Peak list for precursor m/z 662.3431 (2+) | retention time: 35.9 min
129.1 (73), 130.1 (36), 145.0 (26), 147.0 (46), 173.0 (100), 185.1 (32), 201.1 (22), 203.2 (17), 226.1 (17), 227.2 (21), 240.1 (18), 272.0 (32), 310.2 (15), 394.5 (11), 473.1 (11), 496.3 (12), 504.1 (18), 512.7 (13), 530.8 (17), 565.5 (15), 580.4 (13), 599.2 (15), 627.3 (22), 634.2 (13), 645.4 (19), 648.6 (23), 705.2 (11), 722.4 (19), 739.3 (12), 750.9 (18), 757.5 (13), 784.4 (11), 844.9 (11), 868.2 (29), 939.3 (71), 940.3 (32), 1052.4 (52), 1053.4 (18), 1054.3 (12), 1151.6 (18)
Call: TAVLAENDTVYK, 99%
Elemental formula: C58H94N14O21; Calculated monoisotopic mass: 1322.6718 Da; Precursor mass error: -0.1 ppm; Backbone bonds with an ion: 7 of 11; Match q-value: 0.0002
Assigned peaks: y1-H2O at 129.1; a2 at 145.0; y1 at 147.0; b2 at 173.0; b3 at 272.0; y2 at 310.2; y6 at 739.3; y7 at 868.2; y8 at 939.3; y8+i at 940.3; y9 at 1052.4; y9+i at 1053.4; y10 at 1151.6

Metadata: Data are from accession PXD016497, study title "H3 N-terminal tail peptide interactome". The sample derives from Xenopus laevis. The sample: material: egg extract; extract: biotinylated H3.3 N-terminal tail peptide pull-down, streptavidin beads. Digested with trypsin. The instrument in this experiment was Orbitrap Fusion; ions were fragmented by HCD. Expect fragment mass errors of up to 0.5 m/z.